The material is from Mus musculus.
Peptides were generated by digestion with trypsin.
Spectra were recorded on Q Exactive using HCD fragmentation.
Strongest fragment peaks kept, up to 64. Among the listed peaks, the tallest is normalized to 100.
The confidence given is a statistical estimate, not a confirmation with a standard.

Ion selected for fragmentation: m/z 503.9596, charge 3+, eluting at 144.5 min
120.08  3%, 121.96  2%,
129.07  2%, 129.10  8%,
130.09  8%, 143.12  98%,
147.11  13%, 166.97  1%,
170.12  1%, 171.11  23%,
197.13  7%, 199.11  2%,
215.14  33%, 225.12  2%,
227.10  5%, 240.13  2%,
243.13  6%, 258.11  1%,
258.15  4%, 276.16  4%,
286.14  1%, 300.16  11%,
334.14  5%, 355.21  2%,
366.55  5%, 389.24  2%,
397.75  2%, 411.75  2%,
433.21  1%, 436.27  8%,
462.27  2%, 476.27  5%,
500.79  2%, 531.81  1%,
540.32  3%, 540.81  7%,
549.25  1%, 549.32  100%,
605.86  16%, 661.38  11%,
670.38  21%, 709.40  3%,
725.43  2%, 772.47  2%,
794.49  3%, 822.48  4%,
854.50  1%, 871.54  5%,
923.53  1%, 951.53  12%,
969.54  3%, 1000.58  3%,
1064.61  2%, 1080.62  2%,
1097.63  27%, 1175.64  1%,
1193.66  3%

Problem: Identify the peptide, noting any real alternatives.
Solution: GIEIPEVRLNLEK
Probability: 99%

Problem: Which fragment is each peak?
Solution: y1-H2O (129.10); y1-NH3 (130.09); a2 (143.12); y1 (147.11); b2 (171.11); int. PE-CO (199.11); int. IE-CO (215.14); int. IE-H2O (225.12); int. PE (227.10); int. IE (243.13); y2-H2O (258.15); y2 (276.16); b3 (300.16); y3 (389.24); y7(2+) (436.27); y8(2+) (500.79); y9-H2O(2+) (540.32); y9-NH3(2+) (540.81); y9(2+) (549.32); y10(2+) (605.86); y11-H2O(2+) (661.38); y11(2+) (670.38); int. PEVRLN (709.40); y6 (772.47); y7 (871.54); y8 (1000.58); y9 (1097.63)

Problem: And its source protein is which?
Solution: Dihydrolipoyl dehydrogenase, mitochondrial (Dld, O08749), residues 110 to 122.

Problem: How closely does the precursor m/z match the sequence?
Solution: Against the calculated m/z of 503.9594, the error is +0.5 ppm.

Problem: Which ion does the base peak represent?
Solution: At m/z 549.32: y9(2+), corresponding to the last 9 residues (PEVRLNLEK), charge 2+.

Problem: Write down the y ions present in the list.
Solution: y1, y2, y3, y6, y7, y8, y9, y10 and y11.